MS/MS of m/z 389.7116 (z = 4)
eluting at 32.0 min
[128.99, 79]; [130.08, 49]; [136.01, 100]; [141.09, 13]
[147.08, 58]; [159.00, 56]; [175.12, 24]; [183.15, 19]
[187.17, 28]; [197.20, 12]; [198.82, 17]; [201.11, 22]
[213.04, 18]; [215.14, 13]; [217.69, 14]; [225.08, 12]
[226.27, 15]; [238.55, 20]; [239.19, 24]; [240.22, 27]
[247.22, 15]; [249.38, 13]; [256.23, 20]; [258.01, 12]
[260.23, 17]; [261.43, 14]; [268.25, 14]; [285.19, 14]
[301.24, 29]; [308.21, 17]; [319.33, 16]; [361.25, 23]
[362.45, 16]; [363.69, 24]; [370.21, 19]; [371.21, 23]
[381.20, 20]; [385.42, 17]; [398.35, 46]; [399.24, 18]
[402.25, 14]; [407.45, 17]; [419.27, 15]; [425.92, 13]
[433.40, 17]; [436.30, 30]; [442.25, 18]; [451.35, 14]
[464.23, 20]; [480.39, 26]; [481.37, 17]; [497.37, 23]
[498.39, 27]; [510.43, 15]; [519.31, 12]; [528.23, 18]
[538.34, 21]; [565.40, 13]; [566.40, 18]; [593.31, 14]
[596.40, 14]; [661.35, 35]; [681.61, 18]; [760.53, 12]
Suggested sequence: TPRPGSAESALSVQR
Chance of being right: 55%
Alternatives: TLHKTFKGDYFAK - 10%
More than one sequence is compatible with the scan.
Measured neutral mass: 1554.817 Da
Assigned peaks for the leading candidate: 175.12 = y1 | 285.19 = y2-H2O | 402.25 = y3 | 442.25 = b9(2+) | 596.40 = b6 | 760.53 = y7

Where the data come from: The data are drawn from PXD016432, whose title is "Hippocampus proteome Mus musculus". The material is from Mus musculus. The enzyme used for digestion was trypsin. Instrument and fragmentation method: Orbitrap Fusion ETD, HCD. Fragments were measured at unit resolution, so match them within 0.5 m/z.